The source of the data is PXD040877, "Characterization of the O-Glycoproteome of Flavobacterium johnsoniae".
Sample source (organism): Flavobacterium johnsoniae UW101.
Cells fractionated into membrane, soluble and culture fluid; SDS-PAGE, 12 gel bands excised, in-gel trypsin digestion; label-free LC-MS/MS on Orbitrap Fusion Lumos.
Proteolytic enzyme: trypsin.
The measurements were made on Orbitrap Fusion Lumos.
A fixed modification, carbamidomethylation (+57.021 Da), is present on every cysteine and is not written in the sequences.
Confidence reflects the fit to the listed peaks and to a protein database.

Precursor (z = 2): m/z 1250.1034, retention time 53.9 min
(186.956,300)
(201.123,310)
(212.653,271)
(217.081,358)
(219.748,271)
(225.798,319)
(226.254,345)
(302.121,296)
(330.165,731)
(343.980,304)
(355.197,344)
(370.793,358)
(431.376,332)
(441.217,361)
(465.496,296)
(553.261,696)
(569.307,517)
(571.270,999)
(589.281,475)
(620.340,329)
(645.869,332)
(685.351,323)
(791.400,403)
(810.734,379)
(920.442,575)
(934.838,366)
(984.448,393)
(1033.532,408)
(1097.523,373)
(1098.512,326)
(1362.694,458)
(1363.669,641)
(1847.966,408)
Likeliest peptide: TDLSTAIEELLTDIENGDKFM(ox)K
Assignment confidence: 0.90
Chemical formula: C107H175N25O41S
Theoretical neutral mass: 2498.2098 Da
Matched intensity: 47%
Protein match: DUF4254 domain-containing protein (Fjoh_1045, A5FL35)
Explained peaks: 571.27 -> b6-H2O, 330.17 -> b3, 920.44 -> y8-CH4SO, 569.31 -> y4, 589.28 -> b6, 1362.69 -> y12-CH4SO, 1033.53 -> y9-CH4SO, 791.40 -> y7-CH4SO, 984.45 -> y8, 1097.52 -> y9, 441.22 -> y3, 217.08 -> b2, 620.34 -> y5-CH4SO